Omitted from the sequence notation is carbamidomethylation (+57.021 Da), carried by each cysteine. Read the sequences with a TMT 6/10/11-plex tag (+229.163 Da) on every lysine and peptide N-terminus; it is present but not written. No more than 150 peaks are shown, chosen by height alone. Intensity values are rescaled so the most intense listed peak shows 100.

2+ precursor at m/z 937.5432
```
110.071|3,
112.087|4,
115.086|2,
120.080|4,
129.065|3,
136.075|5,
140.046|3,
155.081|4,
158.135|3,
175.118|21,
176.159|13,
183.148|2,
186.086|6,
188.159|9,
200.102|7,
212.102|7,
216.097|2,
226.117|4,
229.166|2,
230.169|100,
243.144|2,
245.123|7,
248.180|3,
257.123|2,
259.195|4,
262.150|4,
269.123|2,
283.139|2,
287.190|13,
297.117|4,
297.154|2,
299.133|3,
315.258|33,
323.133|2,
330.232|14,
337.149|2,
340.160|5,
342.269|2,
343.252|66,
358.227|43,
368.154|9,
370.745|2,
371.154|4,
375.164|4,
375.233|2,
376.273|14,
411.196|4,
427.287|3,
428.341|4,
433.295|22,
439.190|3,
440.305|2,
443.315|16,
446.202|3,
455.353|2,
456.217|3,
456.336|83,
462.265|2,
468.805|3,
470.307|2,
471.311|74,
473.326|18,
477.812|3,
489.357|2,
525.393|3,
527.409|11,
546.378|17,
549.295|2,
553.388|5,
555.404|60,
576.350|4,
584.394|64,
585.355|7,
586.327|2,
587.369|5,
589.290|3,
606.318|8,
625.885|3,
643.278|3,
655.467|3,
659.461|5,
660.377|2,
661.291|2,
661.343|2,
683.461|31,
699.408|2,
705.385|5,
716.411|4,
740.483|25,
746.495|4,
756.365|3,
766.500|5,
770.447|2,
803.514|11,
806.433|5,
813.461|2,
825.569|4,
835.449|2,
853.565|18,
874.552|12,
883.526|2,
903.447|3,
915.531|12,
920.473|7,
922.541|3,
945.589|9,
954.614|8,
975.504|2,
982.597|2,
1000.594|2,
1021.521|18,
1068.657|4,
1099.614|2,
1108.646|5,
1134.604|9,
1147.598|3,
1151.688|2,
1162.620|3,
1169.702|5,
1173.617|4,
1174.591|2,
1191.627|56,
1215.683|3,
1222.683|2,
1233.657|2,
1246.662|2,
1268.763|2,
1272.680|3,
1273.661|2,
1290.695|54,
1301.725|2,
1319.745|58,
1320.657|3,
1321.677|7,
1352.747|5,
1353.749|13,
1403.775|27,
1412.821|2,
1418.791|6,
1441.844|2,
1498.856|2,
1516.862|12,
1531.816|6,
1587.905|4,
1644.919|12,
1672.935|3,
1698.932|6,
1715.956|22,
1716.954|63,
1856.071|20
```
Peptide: GALIVGITNTVGSSISR, 99%
Formula: C78[13C]4H145N22[15N]O26 | Precursor error: -6.2 ppm | Intensity explained: 45% | Protein: glutamine--fructose-6-phosphate transaminase (isomerizing) (NEMVEDRAFT_v1g175439, A7SXV0) | Residues: 447-463 | Protein's organism: Nematostella vectensis | Neutral mass: 1873.072 Da | Order not fixed by the main ion series: none
Peaks accounted for: whole tag at 230.17, b3 at 471.31, b4 at 584.39, y12 at 1191.63, y13 at 1290.70, b2 at 358.23, b5 at 683.46, y14 at 1403.78, b6 at 740.48, y1 at 175.12, b7 at 853.57, y10 at 1021.52, a3 at 443.32, a2 at 330.23, b1 at 287.19, y15 at 1516.86, y11 at 1134.60, b8 at 954.61, y6 at 606.32, y2-NH3 at 245.12, y9 at 920.47, b10 at 1169.70, y8 at 806.43, y7 at 705.39, y2 at 262.15, a7 at 825.57, y12-H2O at 1173.62, a1 at 259.20, b9 at 1068.66, y16 at 1587.91, imm. R-NH3 at 112.09, y13-H2O at 1272.68, a5 at 655.47, y9-NH3 at 903.45, y6-NH3 at 589.29, y4 at 462.27, y3 at 375.23, y5 at 549.30, b11 at 1268.76, y12-NH3 at 1174.59, b13 at 1412.82, b10-H2O at 1151.69, y15-H2O at 1498.86, y13-NH3 at 1273.66

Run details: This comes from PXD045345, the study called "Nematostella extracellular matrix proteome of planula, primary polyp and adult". Source species: Nematostella vectensis. Sample details: material: decellularized mesoglea (extracellular matrix). Cleavage enzyme: trypsin. Instrument of acquisition: Q Exactive.